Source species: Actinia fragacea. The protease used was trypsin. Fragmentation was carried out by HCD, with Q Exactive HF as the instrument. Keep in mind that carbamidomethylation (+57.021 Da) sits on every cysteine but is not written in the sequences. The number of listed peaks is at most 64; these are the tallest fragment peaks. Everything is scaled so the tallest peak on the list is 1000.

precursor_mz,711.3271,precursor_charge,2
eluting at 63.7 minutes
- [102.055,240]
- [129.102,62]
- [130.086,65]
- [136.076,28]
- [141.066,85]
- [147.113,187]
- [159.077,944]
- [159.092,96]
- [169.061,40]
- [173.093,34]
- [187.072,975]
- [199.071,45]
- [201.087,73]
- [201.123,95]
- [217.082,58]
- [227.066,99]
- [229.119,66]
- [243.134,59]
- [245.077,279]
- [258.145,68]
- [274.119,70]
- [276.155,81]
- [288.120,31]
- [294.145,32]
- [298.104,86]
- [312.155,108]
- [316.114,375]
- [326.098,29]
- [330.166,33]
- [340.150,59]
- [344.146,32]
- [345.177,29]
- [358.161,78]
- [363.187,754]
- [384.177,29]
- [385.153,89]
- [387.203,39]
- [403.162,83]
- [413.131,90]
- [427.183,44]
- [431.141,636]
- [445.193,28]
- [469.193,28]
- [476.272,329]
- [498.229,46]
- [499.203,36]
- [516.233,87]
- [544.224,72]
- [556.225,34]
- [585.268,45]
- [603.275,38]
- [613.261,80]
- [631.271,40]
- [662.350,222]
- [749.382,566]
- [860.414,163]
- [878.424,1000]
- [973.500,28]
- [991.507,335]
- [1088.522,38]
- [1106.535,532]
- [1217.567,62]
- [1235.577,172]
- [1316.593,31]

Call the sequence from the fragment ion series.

At charge 2+, a precursor m/z of 711.3271 gives a neutral mass of 1420.640 Da.

y series from the C-terminal end, starting value H2O + H+ (19.018):
y1 147.113: +128.095 = K
y2 276.155: +129.042 = E
y3 363.187: +87.032 = S
y4 476.272: +113.085 = L/I
y5 662.350: +186.078 = W
y6 749.382: +87.032 = S
y7 878.424: +129.042 = E
y8 991.507: +113.083 = L/I
y9 1106.535: +115.028 = D
y10 1235.577: +129.042 = E
From the last y ion to the whole peptide (MH+): 186.07 = a gap, perhaps W, or A + D, or E + G

b fragments, read from the N-terminus, starting with one proton (1.007):
b? 187.072: +186.065 = a gap, perhaps W, or A + D, or E + G
b? 316.114: +129.042 = E
b? 431.141: +115.027 = D
b? 544.224: +113.083 = L/I

Sequence with mass gaps: [186.065 Da]EDLESWLSEK. I and L are not distinguished.

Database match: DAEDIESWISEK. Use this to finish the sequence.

DA accounts for the 186.065 gap (calc. 186.064).
Its calculated mass is 1420.636 Da, and the precursor gives 1420.640.

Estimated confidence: secure
Annotated peaks:
mz,ion
102.055,E immonium
129.102,y1-H2O
130.086,y1-NH3
147.113,y1
159.077,a2
159.092,W immonium
169.061,b2-H2O
173.093,internal AE-CO
187.072,b2
199.071,internal ES-H2O
201.087,internal AE
201.123,internal IS
217.082,internal ES
227.066,internal ED-H2O
229.119,internal DI
243.134,internal IE
245.077,internal ED
258.145,y2-H2O
274.119,internal SW
276.155,y2
288.120,a3
298.104,b3-H2O
312.155,internal IES-H2O
316.114,b3
330.166,internal IES
340.150,internal EDI-H2O
345.177,y3-H2O
358.161,internal EDI
363.187,y3
385.153,internal ESW-H2O
387.203,internal SWI
403.162,internal ESW
413.131,b4-H2O
431.141,b4
445.193,internal DIES
476.272,y4
516.233,a5
544.224,b5
662.350,y5
749.382,y6
860.414,y7-H2O
878.424,y7
973.500,y8-H2O
991.507,y8
1088.522,y9-H2O
1106.535,y9
1217.567,y10-H2O
1235.577,y10